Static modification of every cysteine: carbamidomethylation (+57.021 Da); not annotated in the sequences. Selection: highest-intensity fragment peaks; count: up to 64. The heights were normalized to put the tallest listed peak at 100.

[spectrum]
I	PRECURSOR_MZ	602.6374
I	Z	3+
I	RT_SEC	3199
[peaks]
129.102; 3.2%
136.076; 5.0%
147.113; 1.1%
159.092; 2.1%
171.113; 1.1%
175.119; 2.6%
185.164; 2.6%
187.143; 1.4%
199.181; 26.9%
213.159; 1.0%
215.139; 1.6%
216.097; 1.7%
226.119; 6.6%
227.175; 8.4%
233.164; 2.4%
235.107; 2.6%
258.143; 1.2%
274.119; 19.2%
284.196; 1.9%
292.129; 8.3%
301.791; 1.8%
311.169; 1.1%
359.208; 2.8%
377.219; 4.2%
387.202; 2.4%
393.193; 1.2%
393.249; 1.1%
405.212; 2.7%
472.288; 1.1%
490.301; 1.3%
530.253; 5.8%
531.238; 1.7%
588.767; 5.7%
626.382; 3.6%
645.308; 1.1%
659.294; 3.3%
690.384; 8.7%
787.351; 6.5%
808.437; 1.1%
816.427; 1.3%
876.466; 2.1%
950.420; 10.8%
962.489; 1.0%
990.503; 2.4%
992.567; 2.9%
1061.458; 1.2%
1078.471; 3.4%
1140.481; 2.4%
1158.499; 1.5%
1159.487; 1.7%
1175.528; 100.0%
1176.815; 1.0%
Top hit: ILGSFIPQYQEHMSR
Match probability: 0.99
Also possible: -
Mods: none
Molecular formula: C81H124N22O23S
Calculated monoisotopic mass: 1804.8930 Da
Share of listed intensity explained: 69%
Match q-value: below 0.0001
Source protein: Phosphoribosylaminoimidazole carboxylase (SMACR_02914, A0A8S9A0F3)
Taxon: Sordaria macrospora
Neutral mass: 1804.890 Da
Residues whose order the peaks leave open: S4-I6, M13-S14
Peak assignments: 136.076: imm(Y) | 171.113: int LG | 175.119: y1 | 199.181: a2 | 226.119: int PQ | 227.175: b2 | 235.107: int SF | 258.143: int LGS | 284.196: b3 | 292.129: int QY | 393.193: y3 | 405.212: int LGSF | 530.253: y4 | 659.294: y5 | 787.351: y6 | 950.420: y7 | 1061.458: y8-NH3 | 1078.471: y8 | 1158.499: y9-NH3 | 1175.528: y9

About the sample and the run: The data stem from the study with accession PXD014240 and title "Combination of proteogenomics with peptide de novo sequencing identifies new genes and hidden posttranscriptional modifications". organism=Sordaria macrospora. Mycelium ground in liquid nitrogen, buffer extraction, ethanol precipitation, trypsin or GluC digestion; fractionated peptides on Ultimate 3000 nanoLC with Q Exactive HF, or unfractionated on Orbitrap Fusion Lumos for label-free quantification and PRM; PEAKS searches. Conditions of this sample: strain: R19027 (wild type); genotype: wild type; genome: PRJNA391581; material: mycelium; time: 7 days; medium: BMM liquid medium; method: trypsin digestion, pH 8. Proteins were cut into peptides with trypsin.